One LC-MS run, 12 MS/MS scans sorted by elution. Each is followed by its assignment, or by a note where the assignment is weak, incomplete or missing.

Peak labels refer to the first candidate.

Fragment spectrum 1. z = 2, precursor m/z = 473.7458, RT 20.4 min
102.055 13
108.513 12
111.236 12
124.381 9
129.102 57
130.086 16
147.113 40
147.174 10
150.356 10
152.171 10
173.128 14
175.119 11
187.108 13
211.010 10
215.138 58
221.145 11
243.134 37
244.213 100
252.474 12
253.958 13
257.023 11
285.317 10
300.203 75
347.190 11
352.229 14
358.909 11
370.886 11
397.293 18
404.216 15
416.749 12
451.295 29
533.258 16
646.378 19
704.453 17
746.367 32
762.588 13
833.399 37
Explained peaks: 102.06 E immonium, 129.10 y1-H2O, 130.09 y1-NH3, 147.11 y1, 173.13 a2, 404.22 y3, 533.26 y4, 746.37 y6, 833.40 y7
Putative peptide: LSNVEQEK
Chance of being right: 90%
Backbone bonds with an ion: 5 of 7 | Order not shown by the fragments: N3-V4, Q6-E7

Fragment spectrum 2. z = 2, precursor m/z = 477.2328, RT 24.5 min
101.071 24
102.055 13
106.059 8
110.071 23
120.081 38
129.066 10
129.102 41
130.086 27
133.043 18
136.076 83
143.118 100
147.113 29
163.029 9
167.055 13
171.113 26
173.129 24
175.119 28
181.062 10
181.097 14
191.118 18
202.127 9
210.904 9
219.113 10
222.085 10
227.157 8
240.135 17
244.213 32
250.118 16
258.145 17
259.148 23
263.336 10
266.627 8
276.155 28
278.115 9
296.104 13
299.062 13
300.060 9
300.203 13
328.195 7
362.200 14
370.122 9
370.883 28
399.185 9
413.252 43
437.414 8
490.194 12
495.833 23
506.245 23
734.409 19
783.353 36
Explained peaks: 102.06 E immonium, 129.10 y1-H2O, 130.09 y1-NH3, 136.08 Y immonium, 143.12 a2, 147.11 y1, 171.11 b2, 258.15 y2-H2O, 276.16 y2, 506.25 y4, 783.35 y6
Putative peptide: AVNYTEEK
Chance of being right: 65%

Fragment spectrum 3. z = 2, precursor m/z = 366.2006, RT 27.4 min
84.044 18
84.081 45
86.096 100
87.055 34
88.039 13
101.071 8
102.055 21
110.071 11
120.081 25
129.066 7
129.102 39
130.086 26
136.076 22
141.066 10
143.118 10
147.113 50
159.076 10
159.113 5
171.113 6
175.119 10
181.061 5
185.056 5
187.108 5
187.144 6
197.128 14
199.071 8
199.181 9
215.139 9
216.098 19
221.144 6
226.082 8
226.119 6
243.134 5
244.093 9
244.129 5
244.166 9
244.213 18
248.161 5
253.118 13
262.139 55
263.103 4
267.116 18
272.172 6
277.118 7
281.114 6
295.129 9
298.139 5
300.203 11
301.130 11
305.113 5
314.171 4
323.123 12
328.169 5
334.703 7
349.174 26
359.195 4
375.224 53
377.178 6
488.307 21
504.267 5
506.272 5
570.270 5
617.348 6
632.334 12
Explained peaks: 84.04 E-H2O immonium, 84.08 K-NH3 immonium, 86.10 L/I immonium, 87.06 a2, 102.06 E immonium, 129.10 y1-H2O, 130.09 y1-NH3, 147.11 y1, 375.22 y3, 504.27 y4, 617.35 y5
Putative peptide: GGLEEVK
Chance of being right: 65%

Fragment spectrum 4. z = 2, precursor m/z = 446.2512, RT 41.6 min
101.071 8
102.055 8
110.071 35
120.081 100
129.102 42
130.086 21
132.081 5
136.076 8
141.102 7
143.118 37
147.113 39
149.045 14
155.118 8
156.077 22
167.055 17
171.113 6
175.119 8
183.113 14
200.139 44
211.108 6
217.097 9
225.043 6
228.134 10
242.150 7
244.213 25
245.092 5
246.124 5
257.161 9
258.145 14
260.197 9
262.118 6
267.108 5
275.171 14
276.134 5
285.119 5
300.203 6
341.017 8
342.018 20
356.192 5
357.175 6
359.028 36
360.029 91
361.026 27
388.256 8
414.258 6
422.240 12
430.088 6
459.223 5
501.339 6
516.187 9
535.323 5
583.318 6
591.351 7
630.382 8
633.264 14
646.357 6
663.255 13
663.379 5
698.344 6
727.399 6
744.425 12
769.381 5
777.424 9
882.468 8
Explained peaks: 101.07 Q immonium, 102.06 E immonium, 120.08 F immonium, 129.10 y1-H2O, 130.09 y1-NH3, 147.11 y1, 245.09 b2-NH3, 257.16 y2-H2O, 258.15 y2-NH3, 262.12 b2, 275.17 y2, 357.18 int NEL, 388.26 y3, 501.34 y4, 630.38 y5, 727.40 y6-NH3, 744.43 y6
Putative peptide: FNELIQK
Chance of being right: 98%
Backbone bonds with an ion: 6 of 6 | Order not shown by the fragments: none

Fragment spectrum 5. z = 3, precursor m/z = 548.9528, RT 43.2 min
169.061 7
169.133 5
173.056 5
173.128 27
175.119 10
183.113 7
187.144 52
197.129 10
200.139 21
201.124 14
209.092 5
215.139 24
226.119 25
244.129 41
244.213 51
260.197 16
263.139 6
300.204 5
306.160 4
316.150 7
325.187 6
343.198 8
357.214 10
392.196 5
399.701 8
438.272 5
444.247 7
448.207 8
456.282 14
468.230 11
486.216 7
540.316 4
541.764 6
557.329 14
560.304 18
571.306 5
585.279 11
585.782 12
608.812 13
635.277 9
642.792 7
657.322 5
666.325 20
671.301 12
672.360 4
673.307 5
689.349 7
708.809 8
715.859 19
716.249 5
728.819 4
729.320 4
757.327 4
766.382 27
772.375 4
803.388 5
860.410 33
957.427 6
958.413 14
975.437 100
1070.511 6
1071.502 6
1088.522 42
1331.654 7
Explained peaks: 173.13 a2, 175.12 y1, 183.11 b2-H2O, 201.12 b2, 608.81 y11 2+, 766.38 y14 2+
Putative peptide: ISVESVSSHGFSRPR
Chance of being right: 65%

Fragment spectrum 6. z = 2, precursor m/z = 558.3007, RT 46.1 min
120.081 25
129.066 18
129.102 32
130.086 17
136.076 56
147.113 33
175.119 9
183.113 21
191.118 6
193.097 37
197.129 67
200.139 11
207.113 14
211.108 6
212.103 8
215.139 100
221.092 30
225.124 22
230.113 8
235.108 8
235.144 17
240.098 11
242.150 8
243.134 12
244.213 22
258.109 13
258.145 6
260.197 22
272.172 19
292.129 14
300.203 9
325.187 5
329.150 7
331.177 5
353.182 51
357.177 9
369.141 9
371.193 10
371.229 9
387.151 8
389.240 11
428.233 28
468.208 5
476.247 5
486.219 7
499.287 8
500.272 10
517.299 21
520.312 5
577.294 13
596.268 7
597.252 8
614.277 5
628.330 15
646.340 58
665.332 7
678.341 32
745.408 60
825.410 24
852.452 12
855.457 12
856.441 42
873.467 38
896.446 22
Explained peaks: 129.10 y1-H2O, 130.09 y1-NH3, 147.11 y1, 215.14 a2, 225.12 b2-H2O, 230.11 int EQ-CO, 240.10 int EQ-H2O, 242.15 int IQ, 243.13 b2, 258.11 int EQ, 260.20 y2, 353.18 b3-H2O, 357.18 int QVE, 369.14 int EQE-H2O, 371.19 b3, 371.23 y3-H2O, 387.15 int EQE, 389.24 y3, 428.23 y7-H2O 2+, 486.22 int VEQE, 499.29 y4-H2O, 500.27 y4-NH3, 517.30 y4, 628.33 y5-H2O, 646.34 y5, 745.41 y6, 855.46 y7-H2O, 856.44 y7-NH3, 873.47 y7
Putative peptide: EIQVEQELK
Chance of being right: 99%
Backbone bonds with an ion: 7 of 8 | Order not shown by the fragments: E1-I2
Likely co-fragmented peptide: GYAFTTTAER, 2+, precursor 558.77. Ions: 175.12 y1, 221.09 b2, 292.13 b3, 476.25 y4, 577.29 y5, 678.34 y6, 825.41 y7, 896.45 y8

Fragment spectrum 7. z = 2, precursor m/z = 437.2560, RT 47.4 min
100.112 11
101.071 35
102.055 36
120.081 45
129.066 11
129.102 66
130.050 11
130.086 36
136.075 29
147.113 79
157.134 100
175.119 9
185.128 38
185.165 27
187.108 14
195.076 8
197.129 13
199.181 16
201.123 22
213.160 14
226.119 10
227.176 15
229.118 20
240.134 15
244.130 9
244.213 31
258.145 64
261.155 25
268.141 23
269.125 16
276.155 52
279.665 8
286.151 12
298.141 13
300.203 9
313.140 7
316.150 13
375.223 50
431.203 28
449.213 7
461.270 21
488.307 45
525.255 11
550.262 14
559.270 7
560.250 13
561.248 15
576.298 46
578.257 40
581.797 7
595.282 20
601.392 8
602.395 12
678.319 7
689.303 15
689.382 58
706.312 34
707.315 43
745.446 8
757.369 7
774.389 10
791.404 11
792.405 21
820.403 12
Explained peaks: 129.10 y1-H2O, 130.09 y1-NH3, 147.11 y1, 157.13 a2, 185.13 b2, 244.13 y2-NH3, 261.16 y2, 298.14 int IDS-H2O, 316.15 int IDS, 461.27 y4, 559.27 y5-NH3, 576.30 y5, 689.38 y6
Putative peptide: ALIDSLNK
Chance of being right: 90%
Backbone bonds with an ion: 5 of 7 | Order not shown by the fragments: A1-L2, S5-L6
Likely co-fragmented peptide: ERYEQLLVEK, 3+, precursor 436.24. Ions: 276.16 y2, 286.15 b2, 375.22 y3, 449.21 b3, 488.31 y4, 578.26 b4, 601.39 y5, 706.31 b5

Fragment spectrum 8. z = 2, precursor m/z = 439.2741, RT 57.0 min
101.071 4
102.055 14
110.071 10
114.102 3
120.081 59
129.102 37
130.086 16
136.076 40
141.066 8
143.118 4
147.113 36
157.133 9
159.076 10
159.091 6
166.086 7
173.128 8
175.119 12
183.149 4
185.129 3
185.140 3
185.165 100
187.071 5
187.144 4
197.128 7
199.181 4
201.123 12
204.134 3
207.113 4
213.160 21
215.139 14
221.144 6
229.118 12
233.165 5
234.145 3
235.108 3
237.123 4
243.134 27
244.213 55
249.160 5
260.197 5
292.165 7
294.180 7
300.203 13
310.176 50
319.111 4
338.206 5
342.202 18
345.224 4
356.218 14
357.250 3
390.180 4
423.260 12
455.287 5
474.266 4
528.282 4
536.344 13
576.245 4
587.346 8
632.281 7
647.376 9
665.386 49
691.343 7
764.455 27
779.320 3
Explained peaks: 102.06 E immonium, 129.10 y1-H2O, 130.09 y1-NH3, 136.08 Y immonium, 147.11 y1, 185.17 a2, 201.12 int VE-CO, 213.16 b2, 215.14 int EL-CO, 229.12 int VE, 243.13 int EL, 292.17 y2-H2O, 310.18 y2, 338.21 int ELI-H2O, 342.20 b3, 356.22 int ELI, 423.26 y3, 455.29 b4, 536.34 y4, 647.38 y5-H2O, 665.39 y5, 764.46 y6
Putative peptide: LVELIYK
Chance of being right: 98%
Backbone bonds with an ion: 6 of 6 | Order not shown by the fragments: none

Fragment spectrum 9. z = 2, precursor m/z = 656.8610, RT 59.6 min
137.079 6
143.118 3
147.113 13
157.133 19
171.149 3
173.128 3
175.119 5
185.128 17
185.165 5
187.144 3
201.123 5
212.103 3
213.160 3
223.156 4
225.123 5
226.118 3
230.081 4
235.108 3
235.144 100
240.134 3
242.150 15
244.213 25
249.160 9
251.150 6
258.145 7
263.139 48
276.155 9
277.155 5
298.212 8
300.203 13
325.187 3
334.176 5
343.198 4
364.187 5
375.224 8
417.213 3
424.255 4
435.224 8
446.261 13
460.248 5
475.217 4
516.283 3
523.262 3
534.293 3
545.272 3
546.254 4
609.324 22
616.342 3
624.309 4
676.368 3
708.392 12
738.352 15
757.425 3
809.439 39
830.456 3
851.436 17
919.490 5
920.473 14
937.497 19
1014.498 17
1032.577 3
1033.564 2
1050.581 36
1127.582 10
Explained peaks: 157.13 a2, 175.12 y1, 185.13 b2, 298.21 b3, 417.21 y7-H2O 2+, 523.26 y4, 624.31 y5, 738.35 y6, 851.44 y7, 1014.50 y8, 1127.58 y9
Putative peptide: AILYLNTGYQR selected as M+1
Chance of being right: 90%
Backbone bonds with an ion: 7 of 10 | Order not shown by the fragments: A1-I2, G8-Q10

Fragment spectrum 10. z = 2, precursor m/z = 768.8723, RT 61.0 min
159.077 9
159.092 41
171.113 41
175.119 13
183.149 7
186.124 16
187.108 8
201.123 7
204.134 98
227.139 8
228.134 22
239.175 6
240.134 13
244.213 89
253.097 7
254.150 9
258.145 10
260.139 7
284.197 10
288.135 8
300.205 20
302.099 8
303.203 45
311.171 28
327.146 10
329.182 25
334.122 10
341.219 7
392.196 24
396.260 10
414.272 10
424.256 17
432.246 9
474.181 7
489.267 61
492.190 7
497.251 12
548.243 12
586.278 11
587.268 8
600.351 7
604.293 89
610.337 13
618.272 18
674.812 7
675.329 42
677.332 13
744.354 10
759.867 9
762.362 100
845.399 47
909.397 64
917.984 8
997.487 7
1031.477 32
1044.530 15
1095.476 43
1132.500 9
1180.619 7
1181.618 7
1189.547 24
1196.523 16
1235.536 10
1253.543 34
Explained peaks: no ion series assigned
Putative peptide: unknown

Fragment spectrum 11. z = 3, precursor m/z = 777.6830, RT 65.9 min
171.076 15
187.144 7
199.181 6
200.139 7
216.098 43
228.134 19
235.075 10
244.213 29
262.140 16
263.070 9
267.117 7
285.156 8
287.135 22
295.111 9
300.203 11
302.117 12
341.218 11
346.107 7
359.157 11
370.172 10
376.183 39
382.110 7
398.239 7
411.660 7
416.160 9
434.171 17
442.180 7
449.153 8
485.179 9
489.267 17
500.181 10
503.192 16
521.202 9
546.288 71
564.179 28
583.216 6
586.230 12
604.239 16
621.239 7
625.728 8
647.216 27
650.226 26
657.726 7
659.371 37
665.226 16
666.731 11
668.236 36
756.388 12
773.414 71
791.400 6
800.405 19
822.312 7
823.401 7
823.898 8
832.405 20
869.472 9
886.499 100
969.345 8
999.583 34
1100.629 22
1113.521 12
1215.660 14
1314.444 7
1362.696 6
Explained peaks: no ion series assigned
Putative peptide: no reliable match

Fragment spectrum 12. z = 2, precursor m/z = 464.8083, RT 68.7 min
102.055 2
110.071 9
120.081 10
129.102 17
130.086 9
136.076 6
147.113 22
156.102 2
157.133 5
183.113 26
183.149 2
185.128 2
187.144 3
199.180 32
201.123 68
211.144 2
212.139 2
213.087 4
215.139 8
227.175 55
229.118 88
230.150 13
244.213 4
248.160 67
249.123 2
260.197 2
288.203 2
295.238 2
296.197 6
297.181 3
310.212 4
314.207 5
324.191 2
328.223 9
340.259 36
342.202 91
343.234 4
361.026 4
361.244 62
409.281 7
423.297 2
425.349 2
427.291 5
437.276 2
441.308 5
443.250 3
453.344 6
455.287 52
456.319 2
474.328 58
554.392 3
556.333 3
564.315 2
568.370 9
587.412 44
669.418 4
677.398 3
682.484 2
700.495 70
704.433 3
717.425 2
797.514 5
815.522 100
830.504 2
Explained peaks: 129.10 y1-H2O, 130.09 y1-NH3, 147.11 y1, 187.14 int IT-CO, 199.18 int LI-CO, 201.12 a2, 215.14 int IT, 227.18 int LI, 229.12 b2, 230.15 y2-H2O, 248.16 y2, 310.21 int IIT-H2O, 314.21 a3, 324.19 b3-H2O, 328.22 int IIT, 340.26 int LII, 342.20 b3, 343.23 y3-H2O, 361.24 y3, 427.29 a4, 437.28 b4-H2O, 441.31 int IIIT, 453.34 int LIII, 455.29 b4, 456.32 y4-H2O, 474.33 y4, 568.37 b5, 587.41 y5, 682.48 y6-H2O, 700.50 y6, 797.51 y7-H2O, 815.52 y7
Putative peptide: IDLIIITK
Chance of being right: 98%
Backbone bonds with an ion: 7 of 7 | Order not shown by the fragments: none

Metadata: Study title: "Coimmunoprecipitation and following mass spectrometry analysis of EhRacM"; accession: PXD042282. The sample was taken from Entamoeba histolytica HM-1:IMSS. The sample: strain: HM-1:IMSS; material: trophozoites; genotype: empty vector (pEhEx-HA mock); treatment: DSP crosslinking; medium: BIS medium; extract: anti-HA co-immunoprecipitation eluate. Digestion protease: trypsin. Measured on Orbitrap Fusion Lumos.